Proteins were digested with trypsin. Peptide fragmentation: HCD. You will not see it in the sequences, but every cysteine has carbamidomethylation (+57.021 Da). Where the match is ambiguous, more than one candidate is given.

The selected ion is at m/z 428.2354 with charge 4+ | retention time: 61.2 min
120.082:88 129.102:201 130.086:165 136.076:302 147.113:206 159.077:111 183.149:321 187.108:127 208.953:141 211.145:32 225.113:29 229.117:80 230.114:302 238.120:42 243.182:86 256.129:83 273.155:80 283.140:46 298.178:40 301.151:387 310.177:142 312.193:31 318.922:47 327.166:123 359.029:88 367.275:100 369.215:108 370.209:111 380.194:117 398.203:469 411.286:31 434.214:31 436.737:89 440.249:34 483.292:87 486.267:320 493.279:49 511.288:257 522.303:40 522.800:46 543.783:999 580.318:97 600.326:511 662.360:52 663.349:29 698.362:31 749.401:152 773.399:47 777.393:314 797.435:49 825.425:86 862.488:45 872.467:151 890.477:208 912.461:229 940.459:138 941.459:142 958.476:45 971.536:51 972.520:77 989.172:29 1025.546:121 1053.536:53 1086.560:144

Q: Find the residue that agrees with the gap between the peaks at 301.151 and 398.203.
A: The separation is 97.052, consistent with proline (P) at residue mass 97.053.

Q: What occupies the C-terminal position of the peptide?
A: K = lysine.

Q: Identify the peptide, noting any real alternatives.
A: TGAAPIIDVVRSGYYK
ID confidence: 99%

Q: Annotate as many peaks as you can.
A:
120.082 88 none
129.102 201 y(1)-18
130.086 165 y(1)-17
136.076 302 Y immonium
147.113 206 y(1)
159.077 111 b(2)
183.149 321 PI-28 internal
187.108 127 none
208.953 141 none
211.145 32 PI internal
225.113 29 none
229.117 80 ID internal
230.114 302 b(3)
238.120 42 none
243.182 86 none
256.129 83 none
273.155 80 a(4)
283.140 46 b(4)-18
298.178 40 none
301.151 387 b(4)
310.177 142 y(2)
312.193 31 none
318.922 47 none
327.166 123 none
359.029 88 none
367.275 100 none
369.215 108 none
370.209 111 a(5)
380.194 117 b(5)-18
398.203 469 b(5)
411.286 31 none
434.214 31 none
436.737 89 y(7)(2+)
440.249 34 none
483.292 87 a(6)
486.267 320 y(8)(2+)
493.279 49 b(6)-18
511.288 257 b(6)
522.303 40 none
522.800 46 none
543.783 999 y(9)(2+)
580.318 97 none
600.326 511 y(10)(2+)
662.360 52 none
663.349 29 none
698.362 31 none
749.401 152 none
773.399 47 y(6)
777.393 314 none
797.435 49 none
825.425 86 none
862.488 45 none
872.467 151 y(7)
890.477 208 none
912.461 229 none
940.459 138 none
941.459 142 none
958.476 45 none
971.536 51 y(8)
972.520 77 none
989.172 29 none
1025.546 121 none
1053.536 53 none
1086.560 144 y(9)

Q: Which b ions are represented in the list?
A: b2, b3, b4, b5 and b6.

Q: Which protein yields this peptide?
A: Large ribosomal subunit protein uL15 (RPL27A, P46776), residues 95 to 110.

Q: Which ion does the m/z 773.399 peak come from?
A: It is y(6) at m/z 773.399: the last 6 residues (RSGYYK), charge 1+.

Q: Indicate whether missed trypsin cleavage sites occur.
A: 1, located after R11.